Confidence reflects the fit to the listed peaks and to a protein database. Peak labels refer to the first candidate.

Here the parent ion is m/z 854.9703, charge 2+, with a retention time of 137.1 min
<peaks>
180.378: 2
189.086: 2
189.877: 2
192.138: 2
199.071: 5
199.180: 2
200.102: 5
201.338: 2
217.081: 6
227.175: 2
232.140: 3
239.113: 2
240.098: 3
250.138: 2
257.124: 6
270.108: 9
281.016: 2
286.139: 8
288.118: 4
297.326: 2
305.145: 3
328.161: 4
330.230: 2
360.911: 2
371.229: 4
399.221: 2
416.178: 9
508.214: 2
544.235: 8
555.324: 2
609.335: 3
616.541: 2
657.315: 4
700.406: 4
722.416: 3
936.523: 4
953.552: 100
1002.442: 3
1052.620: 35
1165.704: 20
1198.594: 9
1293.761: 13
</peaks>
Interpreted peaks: a(2) = 189.086, b(2)-H2O = 199.071, internal LI-CO = 199.180, internal AQ = 200.102, b(2) = 217.081, internal LI = 227.175, y(2) = 232.140, internal QQ = 257.124, b(3)-H2O = 270.108, b(3) = 288.118, internal AQQ = 328.161, b(4) = 416.178, b(5) = 544.235, y(5)-NH3 = 555.324, internal PGVQNL = 609.335, b(6) = 657.315, y(6) = 700.406, y(9)-NH3 = 936.523, y(9) = 953.552, y(10) = 1052.620, y(11) = 1165.704, y(12) = 1293.761
Ranked matches:
- DTAQQIVPGVQNLIGR, 99%
Modifications: none
Chemical formula: C73H125N23O24
Calculated mass: 1707.9268 Da
Bond coverage: 8 of 15
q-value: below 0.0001
Protein match: Chlorosome protein I (csmI, O68988)
Location: 117-132
Organism: Chlorobaculum tepidum

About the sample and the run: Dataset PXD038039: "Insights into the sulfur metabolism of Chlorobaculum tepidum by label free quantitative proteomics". Taxon: Chlorobaculum tepidum TLS. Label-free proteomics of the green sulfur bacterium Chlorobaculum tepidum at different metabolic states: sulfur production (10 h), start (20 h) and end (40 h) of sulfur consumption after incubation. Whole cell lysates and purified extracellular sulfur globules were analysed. Experimental condition: material: whole cell lysate; time: 20 hours post incubation. Proteins were proteolysed with trypsin. Peptides were fragmented with HCD.